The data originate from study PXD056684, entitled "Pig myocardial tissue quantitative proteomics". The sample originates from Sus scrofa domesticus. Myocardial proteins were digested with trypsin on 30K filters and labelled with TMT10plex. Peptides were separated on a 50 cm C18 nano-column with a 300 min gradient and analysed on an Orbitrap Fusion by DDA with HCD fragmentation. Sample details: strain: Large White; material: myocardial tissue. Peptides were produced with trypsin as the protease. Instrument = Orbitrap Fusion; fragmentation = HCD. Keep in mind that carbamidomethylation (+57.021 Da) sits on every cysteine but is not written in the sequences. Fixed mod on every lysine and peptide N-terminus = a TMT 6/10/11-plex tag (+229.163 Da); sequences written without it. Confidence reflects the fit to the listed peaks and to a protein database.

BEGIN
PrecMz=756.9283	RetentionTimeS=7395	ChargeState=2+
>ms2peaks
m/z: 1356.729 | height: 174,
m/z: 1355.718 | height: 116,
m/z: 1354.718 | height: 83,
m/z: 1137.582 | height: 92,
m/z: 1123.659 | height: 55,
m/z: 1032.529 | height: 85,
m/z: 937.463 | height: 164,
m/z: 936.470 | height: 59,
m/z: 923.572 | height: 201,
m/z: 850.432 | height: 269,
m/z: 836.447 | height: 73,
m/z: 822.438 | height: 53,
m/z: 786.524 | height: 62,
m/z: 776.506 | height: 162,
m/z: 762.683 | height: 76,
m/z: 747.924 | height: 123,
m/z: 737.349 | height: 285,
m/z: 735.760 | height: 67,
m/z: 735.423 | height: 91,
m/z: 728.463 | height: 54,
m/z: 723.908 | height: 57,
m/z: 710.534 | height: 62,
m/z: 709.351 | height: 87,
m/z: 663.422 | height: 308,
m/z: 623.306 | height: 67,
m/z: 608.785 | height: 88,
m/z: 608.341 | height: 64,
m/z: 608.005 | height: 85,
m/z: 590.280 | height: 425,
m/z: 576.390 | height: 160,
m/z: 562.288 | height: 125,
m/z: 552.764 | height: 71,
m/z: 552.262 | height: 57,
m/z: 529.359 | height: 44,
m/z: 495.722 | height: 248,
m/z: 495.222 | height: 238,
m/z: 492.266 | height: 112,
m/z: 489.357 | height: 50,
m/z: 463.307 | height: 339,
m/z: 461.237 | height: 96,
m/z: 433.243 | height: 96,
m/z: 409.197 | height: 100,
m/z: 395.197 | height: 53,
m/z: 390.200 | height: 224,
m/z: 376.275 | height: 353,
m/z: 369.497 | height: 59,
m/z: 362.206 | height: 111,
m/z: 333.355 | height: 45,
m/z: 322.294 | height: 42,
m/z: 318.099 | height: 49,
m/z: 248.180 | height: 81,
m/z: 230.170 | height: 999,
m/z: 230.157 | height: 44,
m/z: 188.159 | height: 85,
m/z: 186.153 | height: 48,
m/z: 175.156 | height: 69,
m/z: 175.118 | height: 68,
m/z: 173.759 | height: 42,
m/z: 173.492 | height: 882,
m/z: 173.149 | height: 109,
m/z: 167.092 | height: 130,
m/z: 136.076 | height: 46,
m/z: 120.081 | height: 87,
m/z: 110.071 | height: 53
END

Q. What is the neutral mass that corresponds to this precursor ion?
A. 1511.842 Da, where the mass equals 2 times (m/z − 1.00728).

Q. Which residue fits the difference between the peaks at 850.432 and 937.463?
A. The gap equals 87.031 and corresponds to serine (S), which has a residue mass of 87.032.

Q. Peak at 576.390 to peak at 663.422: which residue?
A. Gap 87.032: serine (S), residue mass 87.032.

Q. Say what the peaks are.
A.
- 376.28: y1 +K
- 463.31: y2 +S
- 576.39: y3 +L
- 663.42: y4 +S
- 776.51: y5 +L
- 923.57: y6 +F
- 1123.66: y8 +AE
- 390.20: b1 +C
- 461.24: b2 +A
- 590.28: b3 +E
- 737.35: b4 +F
- 850.43: b5 +L
- 937.46: b6 +S
- 1137.58: b8 +LS
- 1032.53: b7-H2O
- 362.21: a1
- 433.24: a2
- 562.29: a3
- 709.35: a4
- 822.44: a5
- 747.92: parent-H2O++
- 120.08: immonium F
- 230.17: cleaved tag

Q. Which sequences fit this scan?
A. CAEFLSLSK
Est. probability: 0.99